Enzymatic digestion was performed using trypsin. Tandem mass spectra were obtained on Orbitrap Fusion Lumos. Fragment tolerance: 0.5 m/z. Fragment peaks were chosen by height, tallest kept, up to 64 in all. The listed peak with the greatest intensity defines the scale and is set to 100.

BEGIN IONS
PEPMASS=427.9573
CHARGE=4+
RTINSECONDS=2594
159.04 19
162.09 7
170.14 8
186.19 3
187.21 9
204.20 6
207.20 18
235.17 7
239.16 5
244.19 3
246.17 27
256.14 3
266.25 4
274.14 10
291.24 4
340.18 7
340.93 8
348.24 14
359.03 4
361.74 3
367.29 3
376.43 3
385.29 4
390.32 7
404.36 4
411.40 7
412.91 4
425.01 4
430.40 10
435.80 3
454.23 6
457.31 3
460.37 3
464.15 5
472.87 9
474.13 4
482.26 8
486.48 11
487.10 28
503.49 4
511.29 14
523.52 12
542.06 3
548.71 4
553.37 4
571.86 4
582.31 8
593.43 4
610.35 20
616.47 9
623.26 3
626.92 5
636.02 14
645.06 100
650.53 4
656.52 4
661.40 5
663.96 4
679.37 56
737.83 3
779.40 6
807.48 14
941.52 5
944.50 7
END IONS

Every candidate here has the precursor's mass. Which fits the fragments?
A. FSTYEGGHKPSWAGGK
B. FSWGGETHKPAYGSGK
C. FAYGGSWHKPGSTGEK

B: FSWGGETHKPAYGSGK. Tally of matched b and y ions: 5 for A, 22 for B and 3 for C.

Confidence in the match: secure
Peak assignments: 204.20 y(2); 291.24 y(3); 348.24 y(4); 511.29 y(5); 582.31 y(6); 679.37 y(7); 807.48 y(8); 404.36 y(8)(2+); 944.50 y(9); 472.87 y(9)(2+); 523.52 y(10)(2+); 616.47 y(12)(2+); 645.06 y(13)(2+); 430.40 y(13)(3+); 235.17 b(2); 186.19 y(2)-18; 187.21 y(2)-17; 274.14 y(3)-17; 661.40 y(7)-18; 636.02 y(13)-18(2+); 207.20 a(2); 159.04 imm. W